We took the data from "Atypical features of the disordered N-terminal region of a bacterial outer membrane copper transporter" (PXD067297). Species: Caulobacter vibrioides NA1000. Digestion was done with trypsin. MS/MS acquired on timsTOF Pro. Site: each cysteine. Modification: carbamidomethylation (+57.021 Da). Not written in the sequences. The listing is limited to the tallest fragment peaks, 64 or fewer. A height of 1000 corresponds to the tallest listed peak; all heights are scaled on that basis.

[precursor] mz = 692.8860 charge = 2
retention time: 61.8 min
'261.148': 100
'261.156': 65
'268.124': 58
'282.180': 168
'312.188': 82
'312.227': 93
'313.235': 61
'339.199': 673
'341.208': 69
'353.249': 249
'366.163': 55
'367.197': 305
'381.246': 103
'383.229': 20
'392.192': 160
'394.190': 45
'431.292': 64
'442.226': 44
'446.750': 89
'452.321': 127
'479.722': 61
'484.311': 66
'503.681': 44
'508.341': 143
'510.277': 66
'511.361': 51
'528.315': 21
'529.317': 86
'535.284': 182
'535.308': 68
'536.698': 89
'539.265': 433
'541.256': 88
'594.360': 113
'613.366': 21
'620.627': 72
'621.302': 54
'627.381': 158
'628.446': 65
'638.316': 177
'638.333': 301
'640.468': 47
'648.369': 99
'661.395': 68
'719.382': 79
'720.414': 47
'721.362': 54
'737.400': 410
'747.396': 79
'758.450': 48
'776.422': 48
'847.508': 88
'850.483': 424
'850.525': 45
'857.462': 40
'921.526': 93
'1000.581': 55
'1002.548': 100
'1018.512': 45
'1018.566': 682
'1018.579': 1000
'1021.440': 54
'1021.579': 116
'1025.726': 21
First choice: [-17.0265]-QVGVPALVVFMNK
Probability: 99%
Next best: nothing close
Molecular formula: C65H105N15O16S | Calculated monoisotopic mass: 1383.7584 Da | Precursor error: -0.7 ppm | Matched intensity: 54% | Backbone bonds with an ion: 8 of 12 | Measured neutral mass: 1383.757 Da | Order not shown by the fragments: Q1-V4, N12-K13
Labelled peaks:
m/z 1018.579: y9
m/z 339.199: a4
m/z 539.265: y4
m/z 850.483: y7
m/z 737.400: y6
m/z 367.197: b4
m/z 638.333: y5
m/z 535.284: b6
m/z 282.180: PAL internal
m/z 392.192: y3
m/z 627.381: PALVVF internal
m/z 381.246: VPAL internal
m/z 648.369: b7
m/z 312.227: LVV internal
m/z 921.526: y8
m/z 261.156: y2
m/z 621.302: y5-NH3